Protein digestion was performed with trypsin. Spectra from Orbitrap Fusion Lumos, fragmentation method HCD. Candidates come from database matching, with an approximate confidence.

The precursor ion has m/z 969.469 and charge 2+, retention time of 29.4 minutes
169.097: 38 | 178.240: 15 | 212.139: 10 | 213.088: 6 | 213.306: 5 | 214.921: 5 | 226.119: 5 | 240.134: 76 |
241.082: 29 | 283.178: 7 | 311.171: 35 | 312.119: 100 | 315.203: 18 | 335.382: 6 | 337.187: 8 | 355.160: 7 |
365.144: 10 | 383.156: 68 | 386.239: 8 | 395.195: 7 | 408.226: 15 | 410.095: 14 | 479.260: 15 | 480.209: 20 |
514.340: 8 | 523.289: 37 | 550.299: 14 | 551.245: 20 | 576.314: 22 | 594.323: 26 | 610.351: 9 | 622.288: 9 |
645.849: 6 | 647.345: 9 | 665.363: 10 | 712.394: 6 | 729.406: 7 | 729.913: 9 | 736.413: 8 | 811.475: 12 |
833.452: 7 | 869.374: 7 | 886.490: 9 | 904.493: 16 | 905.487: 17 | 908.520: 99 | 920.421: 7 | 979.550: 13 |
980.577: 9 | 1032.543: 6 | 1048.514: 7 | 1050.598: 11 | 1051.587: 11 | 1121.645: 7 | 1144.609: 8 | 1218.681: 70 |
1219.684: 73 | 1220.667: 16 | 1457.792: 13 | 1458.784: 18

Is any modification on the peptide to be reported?
Yes: acetylation on the N-terminus and phosphorylation on S1.

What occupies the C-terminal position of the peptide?
Lysine (K).

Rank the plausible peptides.
[Acetyl]-S[Phospho]EAAPAAPAAAPPAEKAPAK (very strong)

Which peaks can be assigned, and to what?
169.10 [internal AP]; 240.13 [internal AAP]; 241.08 [b2-H3PO4]; 311.17 [internal AAPA]; 312.12 [b3-H3PO4]; 315.20 [y3]; 337.19 [internal PAAP]; 383.16 [b4-H3PO4]; 386.24 [y4]; 395.20 [internal PPAE]; 408.23 [internal PAAPA]; 410.10 [b3]; 479.26 [internal PAAPAA]; 480.21 [b5-H3PO4]; 514.34 [y5]; 523.29 [internal PPAEK]; 551.25 [b6-H3PO4]; 594.32 [internal PPAEKA]; 622.29 [b7-H3PO4]; 729.41 [y16^2]; 729.91 [y16^2 isotope]; 811.48 [y8]; 908.52 [y9]; 979.55 [y10]; 1050.60 [y11]; 1121.65 [y12]; 1218.68 [y13]; 1219.68 [y13 isotope]; 1457.79 [y16]; 1458.78 [y16 isotope]

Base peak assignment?
What appears at m/z 312.119 is b3-H3PO4, namely the first 3 residues (SEA), charge 1+ after loss of phosphoric acid.

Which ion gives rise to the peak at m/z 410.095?
m/z 410.095 corresponds to b3, i.e. the first 3 residues (SEA), charge 1+.